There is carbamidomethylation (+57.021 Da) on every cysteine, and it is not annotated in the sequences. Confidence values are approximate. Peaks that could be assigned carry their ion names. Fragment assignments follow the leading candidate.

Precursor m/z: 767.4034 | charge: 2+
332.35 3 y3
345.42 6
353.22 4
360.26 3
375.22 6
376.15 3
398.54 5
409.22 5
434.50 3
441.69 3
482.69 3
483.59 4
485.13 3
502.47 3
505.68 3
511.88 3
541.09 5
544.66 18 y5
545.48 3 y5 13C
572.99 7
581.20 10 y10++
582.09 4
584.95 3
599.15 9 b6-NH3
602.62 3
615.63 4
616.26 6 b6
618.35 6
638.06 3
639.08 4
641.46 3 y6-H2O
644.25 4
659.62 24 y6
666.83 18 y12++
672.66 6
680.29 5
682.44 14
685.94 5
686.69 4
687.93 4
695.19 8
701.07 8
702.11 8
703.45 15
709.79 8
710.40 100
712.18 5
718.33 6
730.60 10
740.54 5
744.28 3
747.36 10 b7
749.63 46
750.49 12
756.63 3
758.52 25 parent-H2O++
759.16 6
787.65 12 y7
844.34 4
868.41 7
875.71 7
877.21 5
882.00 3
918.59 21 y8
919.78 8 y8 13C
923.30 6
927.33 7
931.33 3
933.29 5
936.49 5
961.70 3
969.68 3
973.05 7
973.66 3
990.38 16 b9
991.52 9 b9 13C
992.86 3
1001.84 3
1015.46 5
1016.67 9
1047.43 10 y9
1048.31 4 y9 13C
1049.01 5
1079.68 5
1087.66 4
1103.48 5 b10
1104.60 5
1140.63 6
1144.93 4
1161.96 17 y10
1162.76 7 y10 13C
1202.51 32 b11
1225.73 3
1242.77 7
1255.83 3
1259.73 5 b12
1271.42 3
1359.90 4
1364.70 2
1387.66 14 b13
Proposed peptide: DSGINEMKDLVGKK, very strong, 99%
Modifications: none; Theoretical neutral mass: 1532.7868 Da; Precursor error: +3.5 ppm; Matched intensity: 36%; Protein's organism: Rhizobium leguminosarum; Measured neutral mass: 1532.792 Da; Order not fixed by the main ion series: D1-S2, G3-I4

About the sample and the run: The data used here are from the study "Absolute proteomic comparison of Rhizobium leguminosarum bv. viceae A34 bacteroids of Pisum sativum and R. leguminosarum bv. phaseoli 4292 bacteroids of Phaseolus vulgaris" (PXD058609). Conditions of this sample: material: root nodule bacteroids. Proteolysis: trypsin. MS instrument: LTQ Orbitrap | fragmentation: CID. Expect fragment mass errors of up to 0.5 m/z.